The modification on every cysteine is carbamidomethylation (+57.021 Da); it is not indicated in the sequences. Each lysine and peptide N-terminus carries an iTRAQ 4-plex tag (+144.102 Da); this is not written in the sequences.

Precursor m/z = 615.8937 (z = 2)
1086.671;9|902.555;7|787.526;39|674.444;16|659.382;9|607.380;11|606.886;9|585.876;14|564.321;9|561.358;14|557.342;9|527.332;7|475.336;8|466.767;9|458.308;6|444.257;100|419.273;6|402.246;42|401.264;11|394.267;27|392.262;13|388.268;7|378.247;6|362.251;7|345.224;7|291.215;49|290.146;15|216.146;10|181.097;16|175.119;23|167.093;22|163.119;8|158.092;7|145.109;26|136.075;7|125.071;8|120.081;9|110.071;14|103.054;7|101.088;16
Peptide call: ALDLINKR
How sure: 0.99
Elemental formula: C49[13C]6H99N15[15N]2O14
Mass error: +2.4 ppm
From protein: Histidine-rich glycoprotein (HRG, P04196)
Species: Homo sapiens
Precursor neutral mass: 1229.773 Da
Assignments:
1086.671;9 = unknown|902.555;7 = y6|787.526;39 = y5|674.444;16 = y4|659.382;9 = unknown|607.380;11 = precursor-NH3++|606.886;9 = precursor-H2O++|585.876;14 = unknown|564.321;9 = unknown|561.358;14 = y3|557.342;9 = b4|527.332;7 = unknown|475.336;8 = unknown|466.767;9 = unknown|458.308;6 = unknown|444.257;100 = b3|419.273;6 = unknown|402.246;42 = unknown|401.264;11 = unknown|394.267;27 = y5++|392.262;13 = unknown|388.268;7 = unknown|378.247;6 = unknown|362.251;7 = unknown|345.224;7 = unknown|291.215;49 = unknown|290.146;15 = unknown|216.146;10 = b1|181.097;16 = unknown|175.119;23 = y1|167.093;22 = unknown|163.119;8 = unknown|158.092;7 = y1-NH3|145.109;26 = cleaved tag|136.075;7 = unknown|125.071;8 = unknown|120.081;9 = unknown|110.071;14 = unknown|103.054;7 = unknown|101.088;16 = unknown

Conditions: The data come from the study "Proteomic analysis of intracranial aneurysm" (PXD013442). Source species: Homo sapiens. Protease used: trypsin. The spectra come from LTQ Orbitrap, and fragmentation was by HCD.